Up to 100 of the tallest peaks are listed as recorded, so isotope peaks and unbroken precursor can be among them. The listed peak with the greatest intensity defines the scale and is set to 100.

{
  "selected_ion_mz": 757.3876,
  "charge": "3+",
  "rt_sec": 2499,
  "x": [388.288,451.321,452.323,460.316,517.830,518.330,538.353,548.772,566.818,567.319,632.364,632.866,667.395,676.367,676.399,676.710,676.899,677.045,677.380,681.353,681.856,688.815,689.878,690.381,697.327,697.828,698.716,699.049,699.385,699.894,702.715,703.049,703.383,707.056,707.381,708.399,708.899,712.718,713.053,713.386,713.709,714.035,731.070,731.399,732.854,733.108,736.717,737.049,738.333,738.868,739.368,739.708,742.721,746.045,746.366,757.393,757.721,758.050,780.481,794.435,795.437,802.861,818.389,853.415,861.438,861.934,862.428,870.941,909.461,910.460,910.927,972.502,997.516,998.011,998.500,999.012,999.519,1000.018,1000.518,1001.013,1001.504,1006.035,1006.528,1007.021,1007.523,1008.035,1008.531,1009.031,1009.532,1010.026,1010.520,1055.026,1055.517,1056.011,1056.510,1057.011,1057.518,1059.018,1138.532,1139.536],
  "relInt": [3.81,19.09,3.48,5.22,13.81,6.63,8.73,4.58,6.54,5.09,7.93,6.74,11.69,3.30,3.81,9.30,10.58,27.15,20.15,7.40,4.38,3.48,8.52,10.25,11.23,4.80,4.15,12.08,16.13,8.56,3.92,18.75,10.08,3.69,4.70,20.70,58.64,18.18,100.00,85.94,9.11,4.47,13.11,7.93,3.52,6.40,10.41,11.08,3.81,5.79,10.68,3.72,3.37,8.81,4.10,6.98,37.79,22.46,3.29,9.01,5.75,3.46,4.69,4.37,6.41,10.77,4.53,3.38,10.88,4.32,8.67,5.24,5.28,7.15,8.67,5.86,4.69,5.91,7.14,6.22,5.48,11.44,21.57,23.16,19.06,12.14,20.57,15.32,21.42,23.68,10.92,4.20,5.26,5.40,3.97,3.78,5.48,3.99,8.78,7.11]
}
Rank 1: [+304.2071]-VK[+304.2071]T[+79.9663]DNDDNNDK[+304.2071] [high, 90%]
Mass error: +0.0 ppm
Explained intensity: 16%
Backbone bonds with an ion: 4 of 10
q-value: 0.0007
From protein: Pre-mRNA-processing factor 17 (PF3D7_1220100, Q8I5L1)
Neutral mass: 2269.141 Da
Fragment ions:
* 451.321 = y1
* 452.323 = y1+i
* 460.316 = b3-H3PO4^2
* 517.830 = b4-H3PO4^2
* 518.330 = b4-H3PO4^2+i
* 566.818 = b4^2
* 567.319 = b4^2+i
* 632.364 = b6-H3PO4^2
* 632.866 = b6-H3PO4^2+i
* 681.353 = b6^2
* 681.856 = b6^2+i
* 689.878 = b7-H3PO4^2
* 690.381 = b7-H3PO4^2+i
* 738.868 = b7^2
* 757.393 = prec^3
* 794.435 = y4
* 795.437 = y4+i
* 861.438 = b10-H3PO4^2
* 861.934 = b10-H3PO4^2+i
* 909.461 = y5
* 910.460 = y5+i
* 1138.532 = y7
* 1139.536 = y7+i

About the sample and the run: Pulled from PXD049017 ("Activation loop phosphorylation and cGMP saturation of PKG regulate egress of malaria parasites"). The origin of the sample is Plasmodium falciparum 3D7. The sample: strain: 3D7; material: schizonts; treatment: compound 2 for 2 h then washout for 15 min; extract: phosphopeptides (SMOAC TiO2 and Fe-NTA), high pH reversed-phase fraction; tmt mix: PKG-GFP control, pkg T695A and pkg T695E lines (rapamycin treated), 3 biological x 2 technical replicates; fraction: 4. The peptides come from proteins digested with trypsin. The mass spectrometer used was Orbitrap Eclipse, with CID as the fragmentation method.